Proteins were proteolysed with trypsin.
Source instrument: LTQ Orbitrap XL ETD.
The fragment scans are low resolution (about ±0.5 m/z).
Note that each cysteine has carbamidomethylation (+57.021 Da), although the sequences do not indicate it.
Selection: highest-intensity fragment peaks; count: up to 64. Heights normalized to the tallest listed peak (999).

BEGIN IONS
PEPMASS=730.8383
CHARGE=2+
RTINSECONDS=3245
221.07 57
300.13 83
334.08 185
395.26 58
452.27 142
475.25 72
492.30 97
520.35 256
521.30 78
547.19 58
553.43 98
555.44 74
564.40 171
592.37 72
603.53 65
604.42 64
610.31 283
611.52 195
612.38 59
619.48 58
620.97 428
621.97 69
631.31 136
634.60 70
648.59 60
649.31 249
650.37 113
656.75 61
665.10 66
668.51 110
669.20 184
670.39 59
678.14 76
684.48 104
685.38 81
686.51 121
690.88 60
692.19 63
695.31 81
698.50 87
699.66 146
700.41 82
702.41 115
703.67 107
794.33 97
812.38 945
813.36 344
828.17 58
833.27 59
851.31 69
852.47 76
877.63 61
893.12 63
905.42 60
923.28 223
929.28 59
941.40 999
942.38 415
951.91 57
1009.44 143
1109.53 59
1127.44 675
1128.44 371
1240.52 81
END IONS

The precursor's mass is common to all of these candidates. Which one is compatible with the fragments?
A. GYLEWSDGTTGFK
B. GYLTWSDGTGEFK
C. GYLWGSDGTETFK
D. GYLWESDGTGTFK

Answer: D

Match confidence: 99%
Peak annotations: {"221.07": "b2", "334.08": "b3", "395.26": "y3", "452.27": "y4", "492.30": "a4", "520.35": "b4", "521.30": "b4 iso1", "553.43": "y5", "564.40": "y10(2+)", "592.37": "y6-H2O", "610.31": "y6", "620.97": "y11(2+)", "631.31": "b5-H2O", "649.31": "b5", "650.37": "b5 iso1", "702.41": "y12(2+)", "794.33": "y8-H2O", "812.38": "y8", "813.36": "y8 iso1", "833.27": "b7-H2O", "851.31": "b7", "941.40": "y9", "942.38": "y9 iso1", "1009.44": "b9", "1109.53": "y10-H2O", "1127.44": "y10", "1128.44": "y10 iso1", "1240.52": "y11"}